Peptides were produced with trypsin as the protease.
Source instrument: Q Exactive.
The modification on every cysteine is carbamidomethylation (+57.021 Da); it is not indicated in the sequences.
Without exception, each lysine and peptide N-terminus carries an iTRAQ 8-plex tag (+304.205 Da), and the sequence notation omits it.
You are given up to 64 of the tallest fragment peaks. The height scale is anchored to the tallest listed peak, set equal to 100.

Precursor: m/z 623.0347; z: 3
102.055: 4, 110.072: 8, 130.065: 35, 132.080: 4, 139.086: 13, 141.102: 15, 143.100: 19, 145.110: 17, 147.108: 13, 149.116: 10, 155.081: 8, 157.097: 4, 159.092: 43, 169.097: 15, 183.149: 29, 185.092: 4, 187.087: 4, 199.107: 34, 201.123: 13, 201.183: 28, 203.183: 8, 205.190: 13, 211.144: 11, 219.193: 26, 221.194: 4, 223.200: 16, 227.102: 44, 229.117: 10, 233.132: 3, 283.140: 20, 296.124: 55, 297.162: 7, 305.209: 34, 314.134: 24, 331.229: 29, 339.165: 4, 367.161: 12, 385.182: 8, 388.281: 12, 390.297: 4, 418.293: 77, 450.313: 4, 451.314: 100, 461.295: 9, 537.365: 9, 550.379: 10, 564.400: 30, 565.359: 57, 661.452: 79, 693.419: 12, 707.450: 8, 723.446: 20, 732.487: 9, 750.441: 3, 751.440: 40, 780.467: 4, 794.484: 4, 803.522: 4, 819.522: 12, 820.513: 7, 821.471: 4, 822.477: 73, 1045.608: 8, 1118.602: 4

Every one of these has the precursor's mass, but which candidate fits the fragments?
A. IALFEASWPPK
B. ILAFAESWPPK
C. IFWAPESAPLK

Selected: C, IFWAPESAPLK. b and y ions matched: 3 for A, 4 for B and 11 for C.

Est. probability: 99%
Ion assignments: 451.314 y1; 564.400 y2; 661.452 y3; 331.229 y3++; 732.487 y4; 819.522 y5; 1045.608 y7; 418.293 b1; 565.359 b2; 751.440 b3; 822.477 b4; 390.297 a1; 537.365 a2; 723.446 a3; 794.484 a4; 141.102 int(AP-CO); 169.097 int(AP); 183.149 int(PL-CO); 199.107 int(PE-CO); 211.144 int(PL); 227.102 int(PE); 296.124 int(PES-H2O); 314.134 int(PES); 102.055 imm. E; 159.092 imm. W; 305.209 tag ion